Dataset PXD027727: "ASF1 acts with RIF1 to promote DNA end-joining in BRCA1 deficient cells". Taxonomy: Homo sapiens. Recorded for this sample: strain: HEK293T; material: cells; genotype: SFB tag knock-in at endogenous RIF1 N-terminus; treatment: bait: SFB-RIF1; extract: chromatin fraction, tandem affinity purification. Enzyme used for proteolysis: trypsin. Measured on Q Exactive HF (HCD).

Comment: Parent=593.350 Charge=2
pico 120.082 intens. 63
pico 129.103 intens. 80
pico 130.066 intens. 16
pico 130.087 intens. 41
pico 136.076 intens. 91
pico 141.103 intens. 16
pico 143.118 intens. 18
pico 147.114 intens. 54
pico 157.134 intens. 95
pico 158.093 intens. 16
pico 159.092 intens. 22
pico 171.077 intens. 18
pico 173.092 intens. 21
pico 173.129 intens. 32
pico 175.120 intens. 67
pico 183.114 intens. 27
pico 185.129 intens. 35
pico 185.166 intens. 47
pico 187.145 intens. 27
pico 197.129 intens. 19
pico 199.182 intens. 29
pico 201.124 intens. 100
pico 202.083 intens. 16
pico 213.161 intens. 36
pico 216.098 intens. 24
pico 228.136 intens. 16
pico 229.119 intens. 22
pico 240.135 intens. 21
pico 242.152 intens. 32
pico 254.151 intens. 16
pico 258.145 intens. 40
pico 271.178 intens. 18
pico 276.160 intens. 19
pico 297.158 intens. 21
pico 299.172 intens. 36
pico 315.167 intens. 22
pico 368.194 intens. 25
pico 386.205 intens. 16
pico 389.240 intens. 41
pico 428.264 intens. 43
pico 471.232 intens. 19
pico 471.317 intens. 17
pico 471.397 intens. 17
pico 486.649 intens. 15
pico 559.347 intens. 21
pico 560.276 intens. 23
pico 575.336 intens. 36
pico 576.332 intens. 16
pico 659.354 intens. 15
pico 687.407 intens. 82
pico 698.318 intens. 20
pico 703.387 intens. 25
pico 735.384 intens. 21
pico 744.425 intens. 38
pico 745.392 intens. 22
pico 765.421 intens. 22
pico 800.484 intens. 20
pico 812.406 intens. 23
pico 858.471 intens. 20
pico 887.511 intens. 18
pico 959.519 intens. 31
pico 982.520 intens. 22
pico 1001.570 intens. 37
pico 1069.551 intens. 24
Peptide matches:
#1 AINSLGAGIIEK: 99%
Modified residues: none
Cleavages seen: 8 of 11
Taxon: Homo sapiens
Precursor neutral mass: 1184.685 Da
Order taken from the database: A1-I2, G6-A7, G8-I9
Peak labels: 129.10 [y1-H2O], 130.09 [y1-NH3], 147.11 [y1], 157.13 [a2], 185.13 [b2], 242.15 [internal LGA], 258.15 [y2-H2O], 271.18 [a3], 276.16 [y2], 297.16 [internal INS-H2O], 299.17 [b3], 315.17 [internal INS], 368.19 [b4-H2O], 386.21 [b4], 389.24 [y3], 559.35 [y5], 687.41 [y7], 800.48 [y8], 1001.57 [y10]